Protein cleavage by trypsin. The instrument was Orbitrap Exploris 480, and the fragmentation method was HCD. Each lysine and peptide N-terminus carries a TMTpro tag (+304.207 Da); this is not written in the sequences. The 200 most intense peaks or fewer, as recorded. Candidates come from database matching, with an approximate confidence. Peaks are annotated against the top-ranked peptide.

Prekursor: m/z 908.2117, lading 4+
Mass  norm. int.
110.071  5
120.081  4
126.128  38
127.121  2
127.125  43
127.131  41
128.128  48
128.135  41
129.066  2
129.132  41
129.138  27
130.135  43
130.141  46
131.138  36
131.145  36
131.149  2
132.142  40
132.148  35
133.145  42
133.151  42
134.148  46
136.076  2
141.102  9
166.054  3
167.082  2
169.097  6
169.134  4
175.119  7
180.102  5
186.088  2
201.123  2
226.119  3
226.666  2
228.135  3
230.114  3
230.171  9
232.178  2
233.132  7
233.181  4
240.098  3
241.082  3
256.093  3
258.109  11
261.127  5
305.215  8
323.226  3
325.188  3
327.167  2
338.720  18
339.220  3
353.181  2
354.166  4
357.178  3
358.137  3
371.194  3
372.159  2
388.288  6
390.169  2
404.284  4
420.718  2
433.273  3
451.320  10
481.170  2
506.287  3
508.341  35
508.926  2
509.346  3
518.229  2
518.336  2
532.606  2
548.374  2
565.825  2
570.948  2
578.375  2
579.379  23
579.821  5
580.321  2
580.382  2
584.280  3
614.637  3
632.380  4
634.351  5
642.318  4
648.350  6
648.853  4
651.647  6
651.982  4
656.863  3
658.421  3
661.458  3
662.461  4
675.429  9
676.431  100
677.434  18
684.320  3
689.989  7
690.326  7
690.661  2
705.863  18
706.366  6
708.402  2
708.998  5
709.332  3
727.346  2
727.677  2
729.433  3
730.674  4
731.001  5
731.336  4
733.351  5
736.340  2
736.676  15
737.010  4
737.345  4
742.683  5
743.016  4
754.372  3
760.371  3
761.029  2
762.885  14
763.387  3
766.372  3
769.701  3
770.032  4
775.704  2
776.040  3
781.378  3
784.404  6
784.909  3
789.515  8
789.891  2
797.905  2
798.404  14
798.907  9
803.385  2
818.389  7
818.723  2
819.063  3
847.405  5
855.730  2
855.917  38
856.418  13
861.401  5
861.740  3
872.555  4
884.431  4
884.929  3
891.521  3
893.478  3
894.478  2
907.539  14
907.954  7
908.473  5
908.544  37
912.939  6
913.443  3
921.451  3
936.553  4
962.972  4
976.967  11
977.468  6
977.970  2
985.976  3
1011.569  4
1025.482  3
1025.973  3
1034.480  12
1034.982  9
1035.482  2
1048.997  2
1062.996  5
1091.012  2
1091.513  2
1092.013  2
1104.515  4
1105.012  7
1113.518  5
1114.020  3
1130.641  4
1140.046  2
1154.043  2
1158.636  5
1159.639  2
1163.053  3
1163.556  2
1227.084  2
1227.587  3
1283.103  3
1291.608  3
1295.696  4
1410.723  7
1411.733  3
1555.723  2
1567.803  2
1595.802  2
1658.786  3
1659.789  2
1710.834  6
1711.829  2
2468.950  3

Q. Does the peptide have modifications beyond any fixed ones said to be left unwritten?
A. Yes, record deamidation on N14 and oxidation on M25.

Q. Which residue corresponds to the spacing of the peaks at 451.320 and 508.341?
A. The spacing of 57.021 matches glycine (G), whose residue mass is 57.021.

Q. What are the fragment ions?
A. [(110.071, "imm H"), (120.081, "imm F"), (126.128, "reporter"), (127.121, "reporter"), (127.125, "reporter"), (127.131, "reporter"), (128.128, "reporter"), (128.135, "reporter"), (129.066, "AG internal"), (129.132, "reporter"), (129.138, "reporter"), (130.135, "reporter"), (130.141, "reporter"), (131.138, "reporter"), (131.145, "reporter"), (131.149, "reporter"), (132.142, "reporter"), (132.148, "reporter"), (133.145, "reporter"), (133.151, "reporter"), (134.148, "reporter"), (141.102, "PA-CO internal"), (169.097, "PA internal"), (186.088, "GQ internal"), (201.123, "TV internal"), (226.119, "PAG internal"), (228.135, "VQ internal"), (230.114, "QE-CO internal"), (233.132, "IM[+15.9949]-CO internal"), (240.098, "QE-H2O internal"), (258.109, "QE internal"), (261.127, "IM[+15.9949] internal"), (305.215, "tag ion"), (338.720, "y4++"), (339.220, "y4++ isotope"), (353.181, "QEI-H2O internal"), (357.178, "VQE internal"), (358.137, "NAN[+0.9840]G internal"), (371.194, "QEI internal"), (372.159, "EIM[+15.9949]-H2O internal"), (390.169, "EIM[+15.9949] internal"), (451.320, "y1"), (506.287, "b8++"), (508.341, "y2"), (508.926, "b12+++"), (509.346, "y2 isotope"), (518.229, "QEIM[+15.9949] internal"), (518.336, "b2"), (532.606, "b13+++"), (570.948, "b14+++"), (579.379, "y3"), (579.821, "b9++"), (580.321, "b9++ isotope"), (580.382, "y3 isotope"), (632.380, "b4"), (648.350, "b10++"), (648.853, "b10++ isotope"), (651.647, "b17+++"), (651.982, "b17+++ isotope"), (658.421, "y4-H2O"), (676.431, "y4"), (677.434, "y4 isotope"), (705.863, "b11++"), (706.366, "b11++ isotope"), (729.433, "b5"), (754.372, "b12-NH3++"), (762.885, "b12++"), (763.387, "b12++ isotope"), (789.515, "y5"), (789.891, "b13-NH3++"), (798.404, "b13++"), (798.907, "b13++ isotope"), (847.405, "b14-NH3++"), (855.917, "b14++"), (856.418, "b14++ isotope"), (872.555, "y6-CH4SO"), (884.431, "b15++"), (884.929, "b15++ isotope"), (912.939, "b16++"), (913.443, "b16++ isotope"), (936.553, "y6"), (976.967, "b17++"), (977.468, "b17++ isotope"), (977.970, "b17++ 2nd isotope"), (1011.569, "b8"), (1025.482, "b18-NH3++"), (1104.515, "b20-NH3++"), (1105.012, "b20-NH3++ isotope"), (1130.641, "a9"), (1154.043, "b21-NH3++"), (1158.636, "b9"), (1159.639, "b9 isotope"), (1295.696, "b10"), (1410.723, "b11"), (1411.733, "b11 isotope"), (1567.803, "a13"), (1595.802, "b13"), (1710.834, "b14"), (1711.829, "b14 isotope")]

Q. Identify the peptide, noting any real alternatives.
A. GRGGPPGQFHDNAN[+0.9840]GGQNGTVQEIM[+15.9949]IPAGK
Conf.: almost certain, 99%